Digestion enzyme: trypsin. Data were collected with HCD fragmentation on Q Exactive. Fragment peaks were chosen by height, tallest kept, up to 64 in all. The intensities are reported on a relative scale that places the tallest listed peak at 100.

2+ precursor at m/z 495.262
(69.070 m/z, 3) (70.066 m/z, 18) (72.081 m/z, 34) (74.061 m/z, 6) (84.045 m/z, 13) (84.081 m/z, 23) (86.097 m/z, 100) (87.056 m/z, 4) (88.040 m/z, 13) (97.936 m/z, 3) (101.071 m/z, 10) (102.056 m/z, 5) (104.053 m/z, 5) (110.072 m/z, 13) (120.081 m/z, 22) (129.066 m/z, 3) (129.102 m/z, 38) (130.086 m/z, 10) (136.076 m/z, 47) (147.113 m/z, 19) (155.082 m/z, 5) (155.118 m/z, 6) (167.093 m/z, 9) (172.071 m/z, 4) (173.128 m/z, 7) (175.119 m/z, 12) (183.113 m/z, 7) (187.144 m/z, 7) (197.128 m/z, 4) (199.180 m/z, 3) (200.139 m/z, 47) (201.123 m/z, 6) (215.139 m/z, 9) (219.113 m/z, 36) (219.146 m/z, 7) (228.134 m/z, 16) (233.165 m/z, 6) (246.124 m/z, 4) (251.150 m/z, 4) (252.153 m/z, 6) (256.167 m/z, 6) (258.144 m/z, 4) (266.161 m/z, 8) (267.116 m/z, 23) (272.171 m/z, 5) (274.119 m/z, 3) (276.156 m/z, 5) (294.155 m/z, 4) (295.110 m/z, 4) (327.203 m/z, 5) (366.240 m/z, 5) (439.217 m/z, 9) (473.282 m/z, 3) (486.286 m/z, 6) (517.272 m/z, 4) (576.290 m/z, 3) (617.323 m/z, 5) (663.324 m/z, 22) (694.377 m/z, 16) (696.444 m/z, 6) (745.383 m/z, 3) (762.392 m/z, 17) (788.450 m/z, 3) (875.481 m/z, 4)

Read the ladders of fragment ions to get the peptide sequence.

From precursor m/z 495.262 and charge 2+, the neutral mass comes to 988.509 Da.

y ions read from the C-terminal end; the starting point is water plus a proton (19.018):
y1 175.119: +156.101 = R
y 576.290: +401.171 = unidentified residues
y 663.324: +87.034 = S
y 762.392: +99.068 = V
y 875.481: +113.089 = L/I
Gap between the last y ion and the whole peptide (MH+): 114.04 = N

The b-ion series, read from the N-terminus, with a start of 1.007 (one proton):
b2 228.134: +227.127 = possibly A + R, or L/I + N, or Q + V (order not shown)
b3 327.203: +99.069 = V

Partial sequence: NLVS[401.171 Da]R. Each L may be isoleucine.

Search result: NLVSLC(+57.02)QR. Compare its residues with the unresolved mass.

The gap of 401.171 is LC(+57.02)Q, calculated 401.173.
Peptide mass: 988.512 Da (calculated).

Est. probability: 0.98
Fragment ions: {"175.119": "y1", "576.290": "y4", "663.324": "y5", "762.392": "y6", "875.481": "y7", "228.134": "b2", "327.203": "b3", "87.056": "a1", "200.139": "a2", "72.081": "imm(V)", "84.045": "imm(Q-NH3)", "86.097": "imm(L/I)", "101.071": "imm(Q)"}